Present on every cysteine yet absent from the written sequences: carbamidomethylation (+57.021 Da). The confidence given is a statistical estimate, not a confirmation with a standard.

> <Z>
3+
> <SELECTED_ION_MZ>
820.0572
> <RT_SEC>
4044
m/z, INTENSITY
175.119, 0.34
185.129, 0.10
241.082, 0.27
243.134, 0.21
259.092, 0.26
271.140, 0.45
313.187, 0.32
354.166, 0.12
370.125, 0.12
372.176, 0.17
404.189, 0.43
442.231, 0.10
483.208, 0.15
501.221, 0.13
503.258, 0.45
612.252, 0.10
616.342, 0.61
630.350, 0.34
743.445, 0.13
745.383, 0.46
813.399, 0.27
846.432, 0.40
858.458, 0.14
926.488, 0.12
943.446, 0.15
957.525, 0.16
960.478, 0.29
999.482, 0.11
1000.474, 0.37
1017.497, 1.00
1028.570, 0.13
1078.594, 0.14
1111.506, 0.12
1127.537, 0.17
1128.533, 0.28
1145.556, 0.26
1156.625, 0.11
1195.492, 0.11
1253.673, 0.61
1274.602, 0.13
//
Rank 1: IAQLEEELEEEQGNTELVNDR, 99%
PTMs: none | Formula: C101H164N28O43 | Calculated monoisotopic mass: 2457.1507 Da | Error: -0.4 ppm | Bond coverage: 14 of 20 | Precursor neutral mass: 2457.150 Da | Residues whose order the peaks leave open: I1-A2, L4-E7, N19-D20
Annotated peaks: 1017.497 y9 | 616.342 y5 | 745.383 y6 | 503.258 y4 | 404.189 y3 | 846.432 y7 | 1000.474 y9-17 | 175.119 y1 | 313.187 b3 | 960.478 y8 | 1128.533 y10-17 | 813.399 b7 | 241.082 internal EE-18 | 1145.556 y10 | 259.092 internal EE | 243.134 internal LE | 1127.537 y10-18 | 372.176 internal LEE | 943.446 y8-17 | 501.221 internal LEEE | 1274.602 y11 | 926.488 b8 | 354.166 internal LEE-18 | 999.482 y9-18 | 442.231 internal AQLE | 185.129 b2

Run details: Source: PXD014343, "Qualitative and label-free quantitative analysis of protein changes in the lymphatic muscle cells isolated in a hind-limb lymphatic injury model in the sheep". Origin (species): Ovis aries. Recorded for this sample: material: primary lymphatic muscle cells (cultured); medium: DMEM high glucose with 10% fetal bovine serum; pooling: cells pooled from three sheep by leg of origin. The sample was digested using trypsin. Which instrument? Q Exactive.